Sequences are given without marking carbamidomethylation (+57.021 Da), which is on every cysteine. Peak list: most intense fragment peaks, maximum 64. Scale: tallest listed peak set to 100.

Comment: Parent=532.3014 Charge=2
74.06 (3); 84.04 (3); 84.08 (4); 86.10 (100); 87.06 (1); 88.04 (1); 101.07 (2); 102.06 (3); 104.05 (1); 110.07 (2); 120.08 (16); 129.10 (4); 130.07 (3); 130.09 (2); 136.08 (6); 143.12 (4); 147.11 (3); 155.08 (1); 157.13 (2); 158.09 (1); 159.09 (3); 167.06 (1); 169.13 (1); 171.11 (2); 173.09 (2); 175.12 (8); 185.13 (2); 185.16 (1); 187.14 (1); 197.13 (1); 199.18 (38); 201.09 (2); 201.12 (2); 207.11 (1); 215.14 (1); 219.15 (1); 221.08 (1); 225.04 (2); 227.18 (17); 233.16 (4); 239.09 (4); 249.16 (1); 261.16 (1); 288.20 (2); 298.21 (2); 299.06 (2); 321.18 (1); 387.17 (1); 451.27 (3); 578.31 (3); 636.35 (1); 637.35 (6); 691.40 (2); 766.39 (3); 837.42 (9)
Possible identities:
1) LLAEWYLR (confidence 0.99)
Calculated monoisotopic mass: 1062.5862 Da; Precursor error: +1.9 ppm; Intensity explained: 72%; Bonds covered: 6 of 7; From protein: PrkA serine protein kinase (prkA, B6EIM3); Protein's organism: Aliivibrio salmonicida; Measured neutral mass: 1062.588 Da
Peak labels: 84.04 imm E-H2O, 86.10 imm L/I, 102.06 imm E, 136.08 imm Y, 157.13 internal LA-CO, 158.09 y1-NH3, 159.09 imm W, 173.09 internal AE-CO, 175.12 y1, 185.13 internal LA, 199.18 a2, 201.09 internal AE, 227.18 b2, 288.20 y2, 298.21 b3, 387.17 internal AEW, 451.27 y3, 637.35 y4, 766.39 y5, 837.42 y6

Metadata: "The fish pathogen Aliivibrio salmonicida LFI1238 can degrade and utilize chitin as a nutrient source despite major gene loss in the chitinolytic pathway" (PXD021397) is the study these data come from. The sample was taken from Aliivibrio salmonicida LFI1238. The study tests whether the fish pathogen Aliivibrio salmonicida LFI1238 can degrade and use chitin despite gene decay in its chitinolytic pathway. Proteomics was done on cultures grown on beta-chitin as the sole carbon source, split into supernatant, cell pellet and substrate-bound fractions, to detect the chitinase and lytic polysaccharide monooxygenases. Conditions of this sample: strain: LFI1238; medium: minimal medium with 1% beta-chitin as sole carbon source; time: mid-exponential phase. The peptides result from digestion with trypsin. Fragmentation by HCD; spectra measured on Q Exactive.